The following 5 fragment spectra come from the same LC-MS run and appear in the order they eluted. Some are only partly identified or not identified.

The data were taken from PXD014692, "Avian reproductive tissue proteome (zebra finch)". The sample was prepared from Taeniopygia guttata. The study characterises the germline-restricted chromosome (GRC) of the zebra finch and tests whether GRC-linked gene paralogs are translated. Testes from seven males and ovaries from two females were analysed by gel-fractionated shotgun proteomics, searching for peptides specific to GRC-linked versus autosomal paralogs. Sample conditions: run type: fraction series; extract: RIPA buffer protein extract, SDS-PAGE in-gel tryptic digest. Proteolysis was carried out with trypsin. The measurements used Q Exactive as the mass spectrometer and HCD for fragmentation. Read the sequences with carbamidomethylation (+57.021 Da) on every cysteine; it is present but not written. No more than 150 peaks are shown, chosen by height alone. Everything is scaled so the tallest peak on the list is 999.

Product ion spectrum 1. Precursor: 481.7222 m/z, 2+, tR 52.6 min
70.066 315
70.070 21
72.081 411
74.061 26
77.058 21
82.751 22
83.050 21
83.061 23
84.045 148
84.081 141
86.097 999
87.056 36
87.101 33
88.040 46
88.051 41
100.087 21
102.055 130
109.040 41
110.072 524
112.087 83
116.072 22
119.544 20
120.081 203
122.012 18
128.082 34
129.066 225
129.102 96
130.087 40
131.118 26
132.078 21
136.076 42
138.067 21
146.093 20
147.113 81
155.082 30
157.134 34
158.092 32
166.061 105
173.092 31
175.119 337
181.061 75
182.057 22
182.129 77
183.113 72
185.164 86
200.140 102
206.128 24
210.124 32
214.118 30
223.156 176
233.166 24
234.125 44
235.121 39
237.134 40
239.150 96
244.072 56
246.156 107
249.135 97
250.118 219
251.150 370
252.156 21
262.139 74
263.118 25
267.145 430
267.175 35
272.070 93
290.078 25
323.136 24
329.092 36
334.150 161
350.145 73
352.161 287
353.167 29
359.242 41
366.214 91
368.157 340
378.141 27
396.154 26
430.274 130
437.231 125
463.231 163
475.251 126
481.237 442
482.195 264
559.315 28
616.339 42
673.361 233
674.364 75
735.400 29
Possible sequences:
  ECGGEALAR, 0.99
Theoretical neutral mass: 961.4287 Da
Precursor error: +1.2 ppm
Matched intensity: 26%
Bonds covered: 7 of 8
Residues whose order the peaks leave open: E1-C2
Peak labels: immonium E-H2O = 84.05, immonium L/I = 86.10, immonium L/I isotope = 87.10, a1 = 102.06, immonium R-NH3 = 112.09, y1-NH3 = 158.09, y1 = 175.12, y2 = 246.16, b2-H2O = 272.07, b2 = 290.08, b3-H2O = 329.09, y3 = 359.24, y4 = 430.27, y5 = 559.32, y6 = 616.34, y7 = 673.36, y7 isotope = 674.36

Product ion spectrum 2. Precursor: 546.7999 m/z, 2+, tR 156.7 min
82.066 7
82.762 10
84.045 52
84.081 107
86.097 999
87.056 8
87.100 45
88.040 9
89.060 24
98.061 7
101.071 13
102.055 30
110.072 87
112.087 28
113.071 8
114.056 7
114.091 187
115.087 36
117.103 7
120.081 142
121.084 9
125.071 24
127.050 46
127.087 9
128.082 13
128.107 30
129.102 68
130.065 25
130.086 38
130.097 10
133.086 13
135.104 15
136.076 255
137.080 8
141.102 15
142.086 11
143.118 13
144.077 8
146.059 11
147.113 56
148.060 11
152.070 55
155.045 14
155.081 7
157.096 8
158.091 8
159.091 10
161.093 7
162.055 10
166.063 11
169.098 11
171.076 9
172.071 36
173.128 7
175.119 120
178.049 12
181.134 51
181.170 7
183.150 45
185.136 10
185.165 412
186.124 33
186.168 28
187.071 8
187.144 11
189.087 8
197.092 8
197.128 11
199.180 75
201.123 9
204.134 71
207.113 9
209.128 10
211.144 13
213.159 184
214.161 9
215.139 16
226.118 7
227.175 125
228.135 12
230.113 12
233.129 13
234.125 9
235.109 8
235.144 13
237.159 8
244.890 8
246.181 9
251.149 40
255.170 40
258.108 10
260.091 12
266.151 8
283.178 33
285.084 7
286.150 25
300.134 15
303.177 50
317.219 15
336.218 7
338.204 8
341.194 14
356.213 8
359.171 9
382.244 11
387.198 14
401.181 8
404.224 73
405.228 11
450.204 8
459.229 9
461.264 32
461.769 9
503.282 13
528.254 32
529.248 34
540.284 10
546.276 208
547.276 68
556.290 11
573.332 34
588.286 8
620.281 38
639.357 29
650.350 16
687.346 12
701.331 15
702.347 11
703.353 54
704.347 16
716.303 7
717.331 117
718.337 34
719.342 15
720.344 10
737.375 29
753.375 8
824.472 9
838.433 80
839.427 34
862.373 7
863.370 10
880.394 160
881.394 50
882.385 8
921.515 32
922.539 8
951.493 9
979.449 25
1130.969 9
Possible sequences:
  (ac)-VLTSFGEAVK, 0.75
Peak labels: immonium E-H2O = 84.05, immonium K-NH3 = 84.08, immonium L/I = 86.10, immonium L/I isotope = 87.10, immonium E = 102.06, a1 = 114.09, immonium F = 120.08, immonium F isotope = 121.08, y1-H2O = 129.10, y1-NH3 = 130.09, b1 = 142.09, y1 = 147.11, a2 = 227.18, b2-H2O = 237.16, y2 = 246.18, b2 = 255.17, int(GEA) = 258.11, y3 = 317.22, b3-H2O = 338.20, b3 = 356.21, y5 = 503.28, y6 = 650.35, y7 = 737.38, y8 = 838.43

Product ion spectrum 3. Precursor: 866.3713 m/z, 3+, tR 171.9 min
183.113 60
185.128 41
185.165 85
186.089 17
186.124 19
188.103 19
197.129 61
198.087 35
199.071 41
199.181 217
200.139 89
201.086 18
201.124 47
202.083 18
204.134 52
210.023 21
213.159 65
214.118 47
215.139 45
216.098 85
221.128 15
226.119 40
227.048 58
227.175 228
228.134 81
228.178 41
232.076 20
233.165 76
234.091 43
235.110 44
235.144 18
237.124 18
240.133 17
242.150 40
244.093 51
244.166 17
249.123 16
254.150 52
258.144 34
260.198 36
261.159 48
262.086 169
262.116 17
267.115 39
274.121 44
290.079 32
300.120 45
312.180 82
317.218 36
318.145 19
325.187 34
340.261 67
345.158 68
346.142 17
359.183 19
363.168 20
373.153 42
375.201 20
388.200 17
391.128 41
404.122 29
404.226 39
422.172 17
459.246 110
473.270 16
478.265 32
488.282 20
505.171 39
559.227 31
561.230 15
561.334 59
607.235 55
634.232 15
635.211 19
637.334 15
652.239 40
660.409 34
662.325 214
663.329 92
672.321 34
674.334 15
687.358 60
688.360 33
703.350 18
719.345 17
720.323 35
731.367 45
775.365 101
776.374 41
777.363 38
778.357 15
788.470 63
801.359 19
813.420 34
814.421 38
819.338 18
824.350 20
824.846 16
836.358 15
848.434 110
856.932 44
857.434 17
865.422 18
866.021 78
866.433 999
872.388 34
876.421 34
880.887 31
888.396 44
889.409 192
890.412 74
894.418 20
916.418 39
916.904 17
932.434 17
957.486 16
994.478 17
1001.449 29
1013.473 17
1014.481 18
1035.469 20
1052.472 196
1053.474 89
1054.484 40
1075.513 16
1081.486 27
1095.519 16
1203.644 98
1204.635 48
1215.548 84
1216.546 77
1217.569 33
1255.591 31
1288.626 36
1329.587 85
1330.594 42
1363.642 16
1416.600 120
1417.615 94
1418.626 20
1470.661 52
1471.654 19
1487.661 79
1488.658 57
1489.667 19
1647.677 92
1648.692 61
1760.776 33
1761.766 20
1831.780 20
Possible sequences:
  TCENFLALCASNYYNGCVFHR as its M+1 isotope, 0.95
Theoretical neutral mass: 2595.1093 Da
Matched intensity: 31%
Bonds covered: 16 of 20
Residues whose order the peaks leave open: T1-C2, G16-V18, H20-R21
Peak labels: a2 = 234.09, b2 = 262.09, y2 = 312.18, int(ALC) = 345.16, int(NFL) = 375.20, b3 = 391.13, int(CEN) = 404.12, y3 = 459.25, b4 = 505.17, b5-H2O = 634.23, b5-NH3 = 635.21, b5 = 652.24, y6 = 775.37, y6 isotope = 776.37, b7-NH3 = 819.34, y13++ = 824.35, y13++ isotope = 824.85, b7 = 836.36, y7-NH3 = 872.39, y14++ = 880.89, y7 = 889.41, y7 isotope = 890.41, y15++ = 916.42, b8-NH3 = 932.43, y8 = 1052.47, y8 isotope = 1053.47, y8 2nd isotope = 1054.48, y9 = 1215.55, y9 isotope = 1216.55, y10 = 1329.59, y10 isotope = 1330.59, y11 = 1416.60, y11 isotope = 1417.62, y11 2nd isotope = 1418.63, y12 = 1487.66, y12 isotope = 1488.66, y12 2nd isotope = 1489.67, y13 = 1647.68, y13 isotope = 1648.69, y14 = 1760.78, y14 isotope = 1761.77, y15 = 1831.78

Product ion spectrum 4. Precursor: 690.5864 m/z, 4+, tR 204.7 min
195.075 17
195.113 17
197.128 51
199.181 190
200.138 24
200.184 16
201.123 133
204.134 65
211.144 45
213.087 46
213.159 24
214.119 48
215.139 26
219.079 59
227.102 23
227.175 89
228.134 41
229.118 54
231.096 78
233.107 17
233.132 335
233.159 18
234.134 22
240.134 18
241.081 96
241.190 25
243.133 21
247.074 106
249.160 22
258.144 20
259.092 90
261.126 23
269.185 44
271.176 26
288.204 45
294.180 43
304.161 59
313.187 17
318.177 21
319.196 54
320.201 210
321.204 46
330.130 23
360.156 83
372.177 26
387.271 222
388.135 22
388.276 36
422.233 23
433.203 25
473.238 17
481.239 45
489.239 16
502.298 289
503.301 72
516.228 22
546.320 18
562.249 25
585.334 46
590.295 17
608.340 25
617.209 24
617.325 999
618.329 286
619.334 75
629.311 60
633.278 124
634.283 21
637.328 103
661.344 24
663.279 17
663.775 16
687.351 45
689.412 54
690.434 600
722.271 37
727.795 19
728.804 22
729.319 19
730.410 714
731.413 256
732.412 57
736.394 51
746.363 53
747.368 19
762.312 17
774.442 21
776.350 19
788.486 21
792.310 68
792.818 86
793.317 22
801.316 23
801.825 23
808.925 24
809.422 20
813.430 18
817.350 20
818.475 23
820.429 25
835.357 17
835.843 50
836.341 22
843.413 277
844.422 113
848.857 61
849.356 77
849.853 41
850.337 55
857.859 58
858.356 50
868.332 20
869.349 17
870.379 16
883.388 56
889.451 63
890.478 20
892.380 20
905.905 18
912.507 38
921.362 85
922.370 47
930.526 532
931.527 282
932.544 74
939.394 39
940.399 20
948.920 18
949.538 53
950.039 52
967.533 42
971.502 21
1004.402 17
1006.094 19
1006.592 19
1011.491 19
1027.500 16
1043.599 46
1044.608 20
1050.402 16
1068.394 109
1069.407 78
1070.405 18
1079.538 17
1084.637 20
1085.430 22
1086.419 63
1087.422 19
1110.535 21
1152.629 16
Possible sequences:
  EEGGEHTQAM(ox)KEEELISLIDDVLR as its M+2 isotope, 0.99
Theoretical neutral mass: 2756.3175 Da
Matched intensity: 59%
Bonds covered: 12 of 23
Residues whose order the peaks leave open: G3-Q8, K11-E14, S17-L18, L23-R24
Peak labels: int(LI-CO) = 199.18, int(LI-CO) isotope = 200.18, int(IS) = 201.12, int(VL) = 213.16, int(EL-CO) = 215.14, int(AM(ox)) = 219.08, int(LI) = 227.18, int(ID) = 229.12, a2 = 231.10, int(KE-H2O) = 240.13, b2-H2O = 241.08, int(EL) = 243.13, int(KE) = 258.14, b2 = 259.09, y2-NH3 = 271.18, y2 = 288.20, int(DDV) = 330.13, int(EEL) = 372.18, y3 = 387.27, int(EEE) = 388.14, y3 isotope = 388.28, y4 = 502.30, y4 isotope = 503.30, int(KEEE) = 516.23, y5 = 617.33, y5 isotope = 618.33, y5 2nd isotope = 619.33, b12-H2O++ = 663.28, b12-H2O++ isotope = 663.78, b7-H2O = 722.27, b13-H2O++ = 727.80, y6 = 730.41, y6 isotope = 731.41, y6 2nd isotope = 732.41, b14-H2O++ = 792.31, b14-NH3++ = 792.82, b14-NH3++ isotope = 793.32, b14++ = 801.32, b14++ isotope = 801.83, b15-H2O++ = 848.86, b15-NH3++ = 849.36, b15-NH3++ isotope = 849.85, b8-H2O = 850.34, b15++ = 857.86, b15++ isotope = 858.36, b8 = 868.33, b16-NH3++ = 905.91, y8-H2O = 912.51, b9-H2O = 921.36, b9-H2O isotope = 922.37, y8 = 930.53, y8 isotope = 931.53, b9 = 939.39, b9 isotope = 940.40, b17-H2O++ = 948.92, y9 = 1043.60, y9 isotope = 1044.61, b10-H2O = 1068.39, b10-H2O isotope = 1069.41, b10-H2O 2nd isotope = 1070.41, b10 = 1086.42, b10 isotope = 1087.42

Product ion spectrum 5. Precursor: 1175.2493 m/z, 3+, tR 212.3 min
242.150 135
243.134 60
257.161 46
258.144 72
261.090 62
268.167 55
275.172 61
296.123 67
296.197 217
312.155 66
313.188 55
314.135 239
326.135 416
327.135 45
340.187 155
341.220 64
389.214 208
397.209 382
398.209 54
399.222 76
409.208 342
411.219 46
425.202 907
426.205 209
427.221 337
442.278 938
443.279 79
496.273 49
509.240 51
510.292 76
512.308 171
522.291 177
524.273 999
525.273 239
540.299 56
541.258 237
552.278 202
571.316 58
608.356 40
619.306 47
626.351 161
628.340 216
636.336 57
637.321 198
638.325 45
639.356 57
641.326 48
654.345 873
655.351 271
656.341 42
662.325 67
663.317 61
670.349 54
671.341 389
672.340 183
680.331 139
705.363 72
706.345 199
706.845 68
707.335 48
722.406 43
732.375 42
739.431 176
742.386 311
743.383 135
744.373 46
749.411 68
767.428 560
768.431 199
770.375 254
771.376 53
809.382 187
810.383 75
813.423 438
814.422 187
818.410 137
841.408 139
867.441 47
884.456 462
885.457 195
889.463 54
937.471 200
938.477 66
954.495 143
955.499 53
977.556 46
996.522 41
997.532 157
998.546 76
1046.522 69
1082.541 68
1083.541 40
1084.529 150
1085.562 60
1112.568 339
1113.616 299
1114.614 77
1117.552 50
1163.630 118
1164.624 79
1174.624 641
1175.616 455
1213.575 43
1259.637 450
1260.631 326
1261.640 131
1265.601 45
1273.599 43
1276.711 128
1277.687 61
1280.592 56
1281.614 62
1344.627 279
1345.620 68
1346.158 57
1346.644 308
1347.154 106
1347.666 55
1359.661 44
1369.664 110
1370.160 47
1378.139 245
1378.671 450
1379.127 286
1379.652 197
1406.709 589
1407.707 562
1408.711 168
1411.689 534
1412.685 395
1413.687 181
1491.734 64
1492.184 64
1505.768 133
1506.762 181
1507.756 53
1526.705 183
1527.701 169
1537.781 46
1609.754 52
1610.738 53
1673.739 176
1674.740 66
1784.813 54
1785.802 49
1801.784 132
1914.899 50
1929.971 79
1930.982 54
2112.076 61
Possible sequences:
  IPESINIPLGELMEALQM(ox)DPTEFKEQYNQK as its M+2 isotope, 0.98
Theoretical neutral mass: 3520.7106 Da
Matched intensity: 38%
Bonds covered: 21 of 29
Residues whose order the peaks leave open: I1-E3, P8-L9, G10-E11, M13-A15, P20-T21, Q29-K30
Peak labels: y2-H2O = 257.16, y2-NH3 = 258.14, int(PLG) = 268.17, y2 = 275.17, int(PES-H2O) = 296.12, int(ALQ) = 313.19, int(PES) = 314.14, b3 = 340.19, int(INI) = 341.22, y3 = 389.21, int(PLGE) = 397.21, int(PLGE) isotope = 398.21, a4 = 399.22, b4-H2O = 409.21, b4 = 427.22, int(PLGEL) = 510.29, a5 = 512.31, b5-H2O = 522.29, b5 = 540.30, int(PESIN) = 541.26, y4 = 552.28, a6 = 626.35, b6-H2O = 636.34, b6-NH3 = 637.32, b6-NH3 isotope = 638.33, b6 = 654.35, b6 isotope = 655.35, y5-NH3 = 663.32, y5 = 680.33, y11++ = 706.35, y11++ isotope = 706.85, a7 = 739.43, b7-H2O = 749.41, b7 = 767.43, b7 isotope = 768.43, y6 = 809.38, y6 isotope = 810.38, y7 = 937.47, y7 isotope = 938.48, b9 = 977.56, y8 = 1084.53, b11 = 1163.63, b11 isotope = 1164.62, y9 = 1213.58, b12 = 1276.71, y23-CH4SO++ = 1346.16, y23-NH3++ = 1369.66, y23-NH3++ isotope = 1370.16, y23++ = 1378.14, y11 = 1411.69, y11 isotope = 1412.69, y11 2nd isotope = 1413.69, y25++ = 1491.73, y12 = 1526.71, y12 isotope = 1527.70, y13-CH4SO = 1609.75, y13 = 1673.74, y13 isotope = 1674.74, y14-NH3 = 1784.81, y14-NH3 isotope = 1785.80, y14 = 1801.78, y15 = 1914.90